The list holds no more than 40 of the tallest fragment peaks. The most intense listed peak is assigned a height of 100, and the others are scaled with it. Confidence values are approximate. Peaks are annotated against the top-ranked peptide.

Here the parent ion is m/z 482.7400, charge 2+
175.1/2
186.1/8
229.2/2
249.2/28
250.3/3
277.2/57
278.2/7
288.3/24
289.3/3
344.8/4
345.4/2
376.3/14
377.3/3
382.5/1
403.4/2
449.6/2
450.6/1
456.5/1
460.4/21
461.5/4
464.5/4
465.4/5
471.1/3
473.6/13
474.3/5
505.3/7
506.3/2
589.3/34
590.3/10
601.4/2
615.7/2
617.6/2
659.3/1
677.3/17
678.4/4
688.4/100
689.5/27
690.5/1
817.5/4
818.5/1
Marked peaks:
y2 +LR: 288.3
y3 +D: 403.4
y4 +G: 460.4
y5 +E: 589.3
y6 +V: 688.4
y6²⁺: 344.8
y7 +E: 817.5
b2 +FE: 277.2
b3 +V: 376.3
b4 +E: 505.3
b6 +GD: 677.3
b6-H2O: 659.3
a2: 249.2
parent-H2O²⁺: 473.6
b3 iso1: 377.3
y4 iso1: 461.5
b4 iso1: 506.3
y5 iso1: 590.3
b6 iso1: 678.4
y6 iso1: 689.5
y7 iso1: 818.5
First choice: FEVEGDLR
How sure: secure, 99%
Could also be: none
Modifications: none
Formula: C42H65N11O15
Theoretical neutral mass: 963.4662 Da
Error: -0.7 ppm
Matched intensity: 87%
Backbone bonds with an ion: 6 of 7
Residues the ladder does not order: L7-R8

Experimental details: Organisms in this study: Bathymodiolus thermophilus and Bathymodiolus azoricus. Experimental condition: material: gill tissue. Protease: trypsin. Fragment tolerance: 0.5 m/z.